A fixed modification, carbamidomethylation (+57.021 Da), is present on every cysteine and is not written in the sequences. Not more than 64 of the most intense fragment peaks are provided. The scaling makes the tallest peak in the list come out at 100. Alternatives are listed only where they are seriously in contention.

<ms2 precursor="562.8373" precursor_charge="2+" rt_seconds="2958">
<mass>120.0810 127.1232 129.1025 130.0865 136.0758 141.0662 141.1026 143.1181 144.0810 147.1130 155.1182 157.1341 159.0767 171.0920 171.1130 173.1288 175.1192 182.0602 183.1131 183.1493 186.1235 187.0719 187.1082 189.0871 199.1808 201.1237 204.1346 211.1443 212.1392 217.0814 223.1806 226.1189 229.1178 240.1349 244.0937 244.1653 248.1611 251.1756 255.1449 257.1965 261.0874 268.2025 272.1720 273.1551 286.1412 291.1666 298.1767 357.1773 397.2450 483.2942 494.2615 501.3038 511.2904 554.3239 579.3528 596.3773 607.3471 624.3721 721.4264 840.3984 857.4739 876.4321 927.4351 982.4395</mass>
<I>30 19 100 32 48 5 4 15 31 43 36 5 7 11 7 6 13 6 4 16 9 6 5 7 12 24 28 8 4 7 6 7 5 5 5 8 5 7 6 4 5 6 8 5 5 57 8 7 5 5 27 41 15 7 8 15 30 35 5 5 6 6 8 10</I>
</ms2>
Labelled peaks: 147.1130 y1+ | 204.1346 y2+ | 291.1666 y3+ | 501.3038 y5+ | 857.4739 y8+ | 155.1182 b1+ | 268.2025 b2+ | 397.2450 b3+ | 511.2904 b4+ | 624.3721 b5+ | 721.4264 b6+ | 129.1025 y1-H2O+ | 130.0865 y1-NH3+ | 186.1235 y2-H2O+ | 187.1082 y2-NH3+ | 273.1551 y3-H2O+ | 483.2942 y5-H2O+ | 596.3773 y6-H2O+ | 251.1756 b2-NH3+ | 494.2615 b4-NH3+ | 607.3471 b5-NH3+ | 127.1232 a1+ | 554.3239 precursor-NH3++ | 173.1288 IS-CO internal | 183.1131 IS-H2O internal | 183.1493 IP-CO internal | 201.1237 IS internal | 211.1443 IP internal | 244.0937 EN internal | 298.1767 PIS internal | 357.1773 LEN internal
Likeliest peptide: [+26.0157]-KLENIPISGK
Est. probability: 0.90
PTMs: an acetaldehyde adduct on the N-terminus; Calculated monoisotopic mass: 1123.6601 Da; Precursor mass error: -0.1 ppm; Share of listed intensity explained: 66%; Cleavages seen: 9 of 9; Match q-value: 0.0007; From protein: (R)-2-hydroxyglutaryl-CoA dehydratase, beta subunit, putative (TDE_0389, Q73QQ4); Location: 211-220; Observed mass: 1123.660 Da; Residues whose order the peaks leave open: none

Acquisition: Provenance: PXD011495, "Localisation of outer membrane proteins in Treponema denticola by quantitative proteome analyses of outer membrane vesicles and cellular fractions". This sample is of Treponema denticola ATCC 35405 origin. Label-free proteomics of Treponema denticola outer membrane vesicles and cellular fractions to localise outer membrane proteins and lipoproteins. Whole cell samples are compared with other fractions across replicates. Sample conditions: strain: ATCC 35405. Digestion protease: trypsin. Acquisition: HCD on Q Exactive.